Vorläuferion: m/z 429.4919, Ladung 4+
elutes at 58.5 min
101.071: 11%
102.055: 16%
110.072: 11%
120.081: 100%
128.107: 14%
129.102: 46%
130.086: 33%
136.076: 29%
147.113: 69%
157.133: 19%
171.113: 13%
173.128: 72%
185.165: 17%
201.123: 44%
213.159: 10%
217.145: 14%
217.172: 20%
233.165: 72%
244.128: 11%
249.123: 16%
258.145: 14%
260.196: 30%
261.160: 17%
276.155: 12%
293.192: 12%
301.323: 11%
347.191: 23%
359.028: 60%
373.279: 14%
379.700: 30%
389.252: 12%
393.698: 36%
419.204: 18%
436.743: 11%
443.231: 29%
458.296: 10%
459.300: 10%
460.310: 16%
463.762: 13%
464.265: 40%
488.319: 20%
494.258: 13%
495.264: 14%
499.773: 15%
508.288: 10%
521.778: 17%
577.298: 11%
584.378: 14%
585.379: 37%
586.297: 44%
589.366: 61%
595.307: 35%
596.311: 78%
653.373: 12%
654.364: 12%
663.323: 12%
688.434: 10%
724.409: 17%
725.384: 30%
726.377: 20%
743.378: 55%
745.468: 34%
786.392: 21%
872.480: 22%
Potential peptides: {"SIERYHVLQESLIK": "99%"}
Chemical formula: C77H127N21O23 | Error: -1.7 ppm | Share of listed intensity explained: 30% | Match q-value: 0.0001 | From protein: Myotubularin-related protein 9 (Mtmr9, Q9Z2D0) | Observed mass: 1713.938 Da | Stretches of unproven order: S1-I2, E3-H6, Q9-E10
Fragment matches: y1+ 147.113; y2+ 260.196; y3+ 373.279; y4+ 460.310; b2+ 201.123; b6+ 786.392; b6++ 393.698; b7++ 443.231; b8++ 499.773; y1-H2O+ 129.102; y1-NH3+ 130.086; b11-NH3++ 663.323; a2+ 173.128; immonium Q 101.071; immonium E 102.055; immonium H 110.072; immonium Y 136.076
Probably co-isolated: LGVTVLTR, 2+, precursor 429.77. Ions: b2+ 171.113; y3+ 389.252; y4+ 488.319; y5+ 589.366; y6+ 688.434

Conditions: Organism(s): Mus musculus. Sample conditions: strain: C57BL/10J; extract: SDS lysate, MED FASP LysC and trypsin digest. The proteins were cleaved with trypsin. For these measurements the instrument was Q Exactive HF and fragmentation was done by HCD.